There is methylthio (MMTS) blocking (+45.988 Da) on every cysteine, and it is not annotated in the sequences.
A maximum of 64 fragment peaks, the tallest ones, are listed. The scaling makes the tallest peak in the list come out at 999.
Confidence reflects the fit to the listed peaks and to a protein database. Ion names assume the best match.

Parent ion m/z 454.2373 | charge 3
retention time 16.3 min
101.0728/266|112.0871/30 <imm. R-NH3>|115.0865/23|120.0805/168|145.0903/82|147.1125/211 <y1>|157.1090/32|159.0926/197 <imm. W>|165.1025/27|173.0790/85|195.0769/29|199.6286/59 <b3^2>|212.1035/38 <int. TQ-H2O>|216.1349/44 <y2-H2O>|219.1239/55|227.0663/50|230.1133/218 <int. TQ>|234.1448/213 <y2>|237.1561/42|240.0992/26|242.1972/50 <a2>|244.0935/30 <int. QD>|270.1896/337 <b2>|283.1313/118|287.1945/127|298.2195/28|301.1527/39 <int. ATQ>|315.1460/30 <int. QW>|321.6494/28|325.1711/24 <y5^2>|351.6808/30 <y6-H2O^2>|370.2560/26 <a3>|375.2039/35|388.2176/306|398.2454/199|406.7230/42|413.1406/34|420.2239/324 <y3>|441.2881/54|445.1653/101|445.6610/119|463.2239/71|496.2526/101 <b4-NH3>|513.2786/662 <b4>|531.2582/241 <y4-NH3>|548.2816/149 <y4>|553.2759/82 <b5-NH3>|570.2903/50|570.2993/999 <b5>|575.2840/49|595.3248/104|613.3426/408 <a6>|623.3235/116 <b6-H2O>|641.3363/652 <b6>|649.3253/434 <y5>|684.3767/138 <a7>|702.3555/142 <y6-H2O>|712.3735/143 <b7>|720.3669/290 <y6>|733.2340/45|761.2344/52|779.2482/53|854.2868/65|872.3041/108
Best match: RLQDGAATQWSK
Posterior probability: 99%
Other contenders: nothing close
Modified residues: none | Elemental formula: C58H93N19O19 | Calculated monoisotopic mass: 1359.6895 Da | Intensity explained: 71% | Precursor neutral mass: 1359.690 Da | Stretches of unproven order: R1-L2

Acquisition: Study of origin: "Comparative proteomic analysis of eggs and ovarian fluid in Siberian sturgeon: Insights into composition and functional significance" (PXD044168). The sample derives from Acipenser baerii. Peptides were generated by digestion with trypsin. The mass spectrometer was Orbitrap Exploris 480.